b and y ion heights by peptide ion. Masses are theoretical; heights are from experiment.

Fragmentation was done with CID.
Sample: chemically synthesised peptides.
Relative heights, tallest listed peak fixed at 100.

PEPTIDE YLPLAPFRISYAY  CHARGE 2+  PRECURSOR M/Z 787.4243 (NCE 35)
277.155 <2.0> = b2
416.182 <2.0> = y3
487.292 <1.0> = b4
544.282 <2.0> = y9++
558.329 <16.0> = b5
649.351 <100.0> = y11++
661.369 <6.0> = b11++
696.887 <17.0> = b12++
772.399 <2.0> = y6
958.551 <1.0> = b8
1016.520 <34.0> = y8
1071.635 <2.0> = b9
1087.557 <8.0> = y9
1158.667 <3.0> = b10
1297.694 <8.0> = y11
1321.730 <3.0> = b11

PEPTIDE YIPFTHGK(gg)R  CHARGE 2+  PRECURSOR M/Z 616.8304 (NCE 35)
277.155 <1.0> = b2
356.696 <1.0> = y5++
430.230 <1.0> = y6++
474.278 <2.0> = y3
478.757 <100.0> = y7++
535.299 <1.0> = y8++
611.337 <1.0> = y4
712.385 <3.0> = y5
956.506 <9.0> = y7

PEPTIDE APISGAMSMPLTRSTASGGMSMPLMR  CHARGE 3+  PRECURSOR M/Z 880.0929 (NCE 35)
282.181 <2.0> = b3
367.688 <1.0> = y6++
369.213 <4.0> = b4
419.243 <1.0> = y3
426.235 <5.0> = b5
497.272 <7.0> = b6
516.296 <11.0> = y4
533.746 <2.0> = y10++
569.264 <2.0> = y11++
619.788 <1.0> = y12++
628.312 <8.0> = b7
647.337 <9.0> = y5
657.339 <2.0> = b13++
663.304 <3.0> = y13++
700.855 <3.0> = b14++
715.344 <5.0> = b8
734.369 <18.0> = y6
741.355 <8.0> = y14++
751.379 <8.0> = b15++
786.897 <9.0> = b16++
791.879 <11.0> = y15++
830.413 <8.0> = b17++
846.385 <14.0> = b9
848.421 <15.0> = y16++
858.924 <17.0> = b18++
865.409 <14.0> = y7
896.947 <80.0> = y17++
922.431 <12.0> = y8
943.438 <4.0> = b10
952.955 <5.0> = b20++
962.467 <34.0> = y18++
979.452 <16.0> = y9
996.471 <8.0> = b21++
1005.983 <65.0> = y19++
1056.522 <4.0> = b11
1061.991 <7.0> = b22++
1066.484 <14.0> = y10
1071.503 <56.0> = y20++
1107.022 <31.0> = y21++
1110.518 <2.0> = b23++
1135.533 <54.0> = y22++
1137.521 <13.0> = y11
1157.569 <2.0> = b12
1167.060 <3.0> = b24++
1179.049 <100.0> = y23++
1232.580 <3.0> = b25++
1235.591 <26.0> = y24++
1238.569 <2.0> = y12
1284.117 <1.0> = y25++
1313.670 <2.0> = b13
1325.601 <2.0> = y13
1501.750 <1.0> = b15

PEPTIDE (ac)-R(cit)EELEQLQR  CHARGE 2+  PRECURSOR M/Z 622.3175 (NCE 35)
175.119 <9.0> = y1
200.103 <33.0> = b1
272.664 <2.0> = y4++
286.140 <8.0> = b4++
303.178 <59.0> = y2
329.146 <21.0> = b2
393.727 <3.0> = y6++
416.262 <39.0> = y3
458.188 <20.0> = b3
471.232 <13.0> = b7++
522.770 <38.0> = y8++
535.262 <7.0> = b8++
544.320 <62.0> = y4
571.272 <51.0> = b4
673.363 <43.0> = y5
700.315 <35.0> = b5
786.447 <15.0> = y6
828.373 <25.0> = b6
915.489 <29.0> = y7
941.457 <99.0> = b7
1044.532 <100.0> = y8
1069.516 <42.0> = b8

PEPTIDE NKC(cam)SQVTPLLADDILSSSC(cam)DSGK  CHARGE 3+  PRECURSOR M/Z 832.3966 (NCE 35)
243.145 <2.0> = b2
291.166 <11.0> = y3
327.132 <1.0> = y6++
359.171 <2.0> = b6++
403.176 <2.0> = b3
406.193 <11.0> = y4
414.164 <2.0> = y8++
458.221 <6.0> = b8++
470.706 <3.0> = y9++
490.208 <5.0> = b4
514.763 <5.0> = b9++
527.248 <6.0> = y10++
566.224 <34.0> = y5
571.305 <11.0> = b10++
606.824 <14.0> = b11++
618.266 <12.0> = b5
642.275 <9.0> = y12++
653.256 <72.0> = y6
664.337 <13.0> = b12++
677.793 <4.0> = y13++
717.335 <32.0> = b6
721.851 <44.0> = b13++
734.335 <9.0> = y14++
740.288 <89.0> = y7
778.393 <72.0> = b14++
790.877 <38.0> = y15++
818.383 <55.0> = b7
827.320 <18.0> = y8
834.935 <2.0> = b15++
839.404 <6.0> = y16++
878.451 <78.0> = b16++
889.927 <21.0> = y17++
915.435 <4.0> = b8
921.967 <25.0> = b17++
939.462 <15.0> = y18++
940.404 <100.0> = y9
965.483 <24.0> = b18++
1003.491 <3.0> = y19++
1028.519 <7.0> = b9
1045.498 <5.0> = b19++
1047.007 <8.0> = y20++
1053.488 <13.0> = y10
1103.012 <15.0> = b20++
1127.022 <15.0> = y21++
1141.603 <11.0> = b10
1146.528 <35.0> = b21++
1168.515 <7.0> = y11
1175.038 <6.0> = b22++
1212.641 <5.0> = b11
1283.542 <11.0> = y12
1327.667 <4.0> = b12
1354.579 <10.0> = y13
1442.694 <3.0> = b13
1467.663 <3.0> = y14
1555.778 <2.0> = b14
1668.863 <2.0> = b15
1677.800 <1.0> = y16

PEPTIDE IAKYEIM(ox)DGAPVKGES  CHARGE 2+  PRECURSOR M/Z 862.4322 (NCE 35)
313.223 <2.7> = b3
420.209 <31.5> = y4
476.287 <12.3> = b4
519.277 <2.7> = y5
603.297 <1.4> = b11++
605.329 <13.7> = b5
616.330 <95.9> = y6
624.792 <2.7> = y12++
652.831 <2.7> = b12++
687.367 <6.8> = y7
716.879 <5.5> = b13++
718.413 <27.4> = b6
744.389 <58.9> = y8
745.390 <20.5> = b14++
770.372 <43.8> = y14++
805.890 <15.1> = y15++
809.911 <100.0> = b15++
980.476 <58.9> = b8
1006.451 <23.3> = y10
1037.497 <5.5> = b9
1108.534 <86.3> = b10
1119.535 <21.9> = y11
1205.587 <1.4> = b11
1248.578 <17.8> = y12
1304.656 <39.7> = b12
1411.641 <28.8> = y13
1432.750 <1.4> = b13